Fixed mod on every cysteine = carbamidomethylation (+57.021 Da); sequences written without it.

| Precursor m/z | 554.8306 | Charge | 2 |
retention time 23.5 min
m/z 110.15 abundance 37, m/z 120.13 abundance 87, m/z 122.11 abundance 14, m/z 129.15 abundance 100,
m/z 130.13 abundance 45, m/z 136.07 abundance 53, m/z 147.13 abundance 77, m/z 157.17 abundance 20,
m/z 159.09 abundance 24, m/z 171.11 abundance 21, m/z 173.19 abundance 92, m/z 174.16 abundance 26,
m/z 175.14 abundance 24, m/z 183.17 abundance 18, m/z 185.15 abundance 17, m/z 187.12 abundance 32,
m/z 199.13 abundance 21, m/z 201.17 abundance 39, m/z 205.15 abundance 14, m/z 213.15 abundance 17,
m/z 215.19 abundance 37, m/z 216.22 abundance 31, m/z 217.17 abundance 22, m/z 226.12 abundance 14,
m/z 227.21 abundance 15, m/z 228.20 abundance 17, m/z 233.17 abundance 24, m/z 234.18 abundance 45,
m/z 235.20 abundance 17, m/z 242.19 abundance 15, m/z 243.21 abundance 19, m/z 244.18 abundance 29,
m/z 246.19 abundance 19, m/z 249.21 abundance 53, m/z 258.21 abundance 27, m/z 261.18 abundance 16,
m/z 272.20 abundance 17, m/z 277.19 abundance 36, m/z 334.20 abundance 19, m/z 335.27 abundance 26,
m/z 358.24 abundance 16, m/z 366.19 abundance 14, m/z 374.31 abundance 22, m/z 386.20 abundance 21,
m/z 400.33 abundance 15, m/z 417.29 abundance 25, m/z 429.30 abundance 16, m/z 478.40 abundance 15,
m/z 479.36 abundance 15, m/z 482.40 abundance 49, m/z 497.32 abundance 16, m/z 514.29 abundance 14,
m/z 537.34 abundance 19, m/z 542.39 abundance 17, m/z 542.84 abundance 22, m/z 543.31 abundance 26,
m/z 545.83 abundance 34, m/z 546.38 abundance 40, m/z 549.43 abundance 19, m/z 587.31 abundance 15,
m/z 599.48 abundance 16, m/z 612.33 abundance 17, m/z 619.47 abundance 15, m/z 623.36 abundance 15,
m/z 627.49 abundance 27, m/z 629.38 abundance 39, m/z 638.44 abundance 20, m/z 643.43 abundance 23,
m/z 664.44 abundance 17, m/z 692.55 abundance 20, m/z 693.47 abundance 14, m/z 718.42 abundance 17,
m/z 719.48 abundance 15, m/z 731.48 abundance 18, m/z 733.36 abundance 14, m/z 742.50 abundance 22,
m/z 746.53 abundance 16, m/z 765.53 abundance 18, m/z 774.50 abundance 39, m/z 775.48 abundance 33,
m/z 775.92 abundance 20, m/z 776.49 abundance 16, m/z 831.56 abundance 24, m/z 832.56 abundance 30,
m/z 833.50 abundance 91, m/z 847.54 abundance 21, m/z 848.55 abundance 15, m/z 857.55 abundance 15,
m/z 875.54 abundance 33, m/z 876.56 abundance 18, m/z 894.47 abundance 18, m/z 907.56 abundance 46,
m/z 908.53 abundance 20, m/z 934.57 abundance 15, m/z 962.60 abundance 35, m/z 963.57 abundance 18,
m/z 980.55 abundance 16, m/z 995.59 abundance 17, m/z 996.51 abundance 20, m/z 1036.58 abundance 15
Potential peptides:
1. IFRPLFTSK - 99%
Modified residues: none; Molecular formula: C54H85N13O12; Theoretical neutral mass: 1107.6441 Da; Protein: Histidine kinase (Nmar_1247, A9A1G4); Residues whose order the peaks leave open: none
Matched peaks: 129.15 y1-18, 120.13 immonium F, 147.13 y1, 482.40 y4, 234.18 y2, 774.50 b6, 962.60 b8, 545.83 p-18^2+, 875.54 b7, 627.49 b5, 335.27 y3, 417.29 b3, 233.17 a2, 692.55 y6, 243.21 b2-18, 876.56 b7 M+1, 963.57 b8 M+1, 995.59 y8, 261.18 b2, 497.32 b4-17, 857.55 b7-18, 400.33 b3-17, 848.55 y7, 514.29 b4

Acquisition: Species of origin: Nitrosopumilus maritimus SCM1. The sample: strain: SCM1; material: whole cells; medium: trace metal clean medium with 1 mM ammonia. Cleaved with trypsin. The instrument in this experiment was Orbitrap Fusion. Expect fragment mass errors of up to 0.5 m/z.